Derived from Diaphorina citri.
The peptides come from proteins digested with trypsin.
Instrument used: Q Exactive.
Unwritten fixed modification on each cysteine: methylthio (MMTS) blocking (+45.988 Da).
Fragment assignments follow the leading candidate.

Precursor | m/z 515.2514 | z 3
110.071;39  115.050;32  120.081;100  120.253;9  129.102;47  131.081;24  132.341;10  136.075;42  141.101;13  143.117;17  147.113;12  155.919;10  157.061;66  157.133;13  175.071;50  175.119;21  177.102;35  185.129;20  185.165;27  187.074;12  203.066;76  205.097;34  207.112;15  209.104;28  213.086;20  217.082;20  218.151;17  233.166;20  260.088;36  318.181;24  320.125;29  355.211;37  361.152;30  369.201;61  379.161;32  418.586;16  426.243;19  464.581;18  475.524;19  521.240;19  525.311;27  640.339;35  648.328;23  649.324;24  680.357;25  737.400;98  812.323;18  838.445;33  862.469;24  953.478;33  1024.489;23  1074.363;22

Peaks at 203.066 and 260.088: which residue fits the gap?
Taking the difference yields 57.022, in agreement with glycine (G), residue mass 57.021.

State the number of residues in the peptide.
15 residues in total.

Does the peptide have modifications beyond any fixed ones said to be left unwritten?
Negative.

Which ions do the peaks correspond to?
immonium F at 120.081 | y7 at 737.400 | b2 at 203.066 | y7 2+ at 369.201 | a2 at 175.071 | y1-H2O at 129.102 | immonium H at 110.071 | y3 at 355.211 | b3 at 260.088 | y6 at 640.339 | GF-CO internal at 177.102 | GF internal at 205.097 | y8 at 838.445 | y9 at 953.478 | DGF internal at 320.125 | AH internal at 209.104 | y5 at 525.311 | GFL internal at 318.181 | y10 at 1024.489 | LA internal at 185.129 | DT internal at 217.082 | PD internal at 213.086 | y4 at 426.243 | y2 at 218.151 | LA-CO internal at 157.133 | y1 at 147.113

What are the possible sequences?
  SDGFLADTPDVAHAK | 99%

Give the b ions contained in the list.
b2 and b3.